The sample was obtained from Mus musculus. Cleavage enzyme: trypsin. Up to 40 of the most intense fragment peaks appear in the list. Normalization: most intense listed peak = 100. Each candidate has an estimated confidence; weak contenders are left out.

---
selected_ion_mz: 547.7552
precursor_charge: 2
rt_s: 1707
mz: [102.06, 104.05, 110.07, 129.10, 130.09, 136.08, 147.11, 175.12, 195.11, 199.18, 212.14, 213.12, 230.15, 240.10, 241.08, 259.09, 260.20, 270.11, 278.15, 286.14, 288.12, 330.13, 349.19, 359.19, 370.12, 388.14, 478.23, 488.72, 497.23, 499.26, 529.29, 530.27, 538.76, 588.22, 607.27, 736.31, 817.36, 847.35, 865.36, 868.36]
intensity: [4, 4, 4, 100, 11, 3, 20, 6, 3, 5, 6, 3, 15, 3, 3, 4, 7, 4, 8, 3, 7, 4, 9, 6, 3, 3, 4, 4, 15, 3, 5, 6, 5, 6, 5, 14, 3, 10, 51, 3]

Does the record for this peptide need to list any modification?
No modifications to list.

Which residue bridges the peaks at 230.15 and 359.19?
With a residue mass of 129.04, glutamate (E) matches the gap of 129.04.

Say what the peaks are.
102.06 imm E
104.05 imm M
129.10 y_1-H2O+
130.09 y_1-NH3+
147.11 y_1+
212.14 b_2-H2O+
213.12 b_2-NH3+
230.15 b_2+
241.08 int EE-H2O
259.09 int EE
278.15 y_2+
330.13 int EEA
349.19 y_3+
359.19 b_3+
370.12 int EEE-H2O
388.14 int EEE
478.23 y_4+
488.72 y_8-NH3++
497.23 y_8++
538.76 p-H2O++
607.27 y_5+
736.31 y_6+
817.36 b_7+
847.35 y_7-H2O+
865.36 y_7+

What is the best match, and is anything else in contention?
1. TKEEEEAMK [very strong, 99%]